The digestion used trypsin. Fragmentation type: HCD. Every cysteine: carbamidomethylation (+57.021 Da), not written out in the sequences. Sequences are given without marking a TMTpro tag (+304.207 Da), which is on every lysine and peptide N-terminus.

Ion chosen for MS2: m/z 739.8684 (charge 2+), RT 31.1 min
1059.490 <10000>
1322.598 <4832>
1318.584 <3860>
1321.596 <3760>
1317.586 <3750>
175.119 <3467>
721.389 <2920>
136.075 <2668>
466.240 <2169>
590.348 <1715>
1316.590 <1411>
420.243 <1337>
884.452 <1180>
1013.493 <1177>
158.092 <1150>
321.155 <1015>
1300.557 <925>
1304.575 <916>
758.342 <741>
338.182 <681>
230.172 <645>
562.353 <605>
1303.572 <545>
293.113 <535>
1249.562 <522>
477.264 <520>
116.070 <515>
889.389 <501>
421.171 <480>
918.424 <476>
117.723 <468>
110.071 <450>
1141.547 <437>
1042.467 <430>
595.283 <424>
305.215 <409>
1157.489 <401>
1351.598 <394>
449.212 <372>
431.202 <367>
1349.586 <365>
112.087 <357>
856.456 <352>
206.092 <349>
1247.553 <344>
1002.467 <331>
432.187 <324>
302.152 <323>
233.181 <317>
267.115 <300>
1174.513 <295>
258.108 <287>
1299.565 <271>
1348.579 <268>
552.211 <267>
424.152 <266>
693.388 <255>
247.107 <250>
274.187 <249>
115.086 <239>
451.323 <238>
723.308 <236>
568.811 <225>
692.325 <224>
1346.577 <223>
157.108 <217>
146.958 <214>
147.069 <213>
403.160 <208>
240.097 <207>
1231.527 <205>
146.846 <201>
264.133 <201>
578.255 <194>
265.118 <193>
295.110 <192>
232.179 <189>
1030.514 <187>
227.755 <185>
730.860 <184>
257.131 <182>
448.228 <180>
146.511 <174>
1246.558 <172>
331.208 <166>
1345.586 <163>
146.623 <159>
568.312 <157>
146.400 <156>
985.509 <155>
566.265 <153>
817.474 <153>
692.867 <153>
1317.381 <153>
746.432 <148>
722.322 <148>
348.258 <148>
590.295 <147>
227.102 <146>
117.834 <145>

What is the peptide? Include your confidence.
DGLMYEQYR
Confidence: near certain, 99%

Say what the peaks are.
1059.490 = y8 | 175.119 = y1 | 721.389 = b4 | 136.075 = imm Y | 466.240 = y3 | 590.348 = b3 | 420.243 = b1 | 884.452 = b5 | 1013.493 = b6 | 158.092 = y1-NH3 | 321.155 = y2-NH3 | 758.342 = y5 | 338.182 = y2 | 562.353 = a3 | 293.113 = int(YE) | 477.264 = b2 | 889.389 = y6 | 421.171 = int(YEQ) | 1141.547 = b7 | 1042.467 = y8-NH3 | 595.283 = y4 | 305.215 = intact tag | 449.212 = y3-NH3 | 112.087 = imm R-NH3 | 856.456 = a5 | 1002.467 = y7 | 302.152 = int(GLM) | 267.115 = int(MY-CO) | 258.108 = int(EQ) | 552.211 = int(MYEQ) | 424.152 = int(MYE) | 693.388 = a4 | 157.108 = y1-H2O | 403.160 = int(YEQ-H2O) | 240.097 = int(EQ-H2O) | 578.255 = y4-NH3 | 265.118 = int(YE-CO) | 295.110 = int(MY) | 730.860 = prec-H2O(2+) | 448.228 = y3-H2O

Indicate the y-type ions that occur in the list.
y1, y2, y3, y4, y5, y6, y7 and y8.

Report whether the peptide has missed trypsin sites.
The peptide contains none.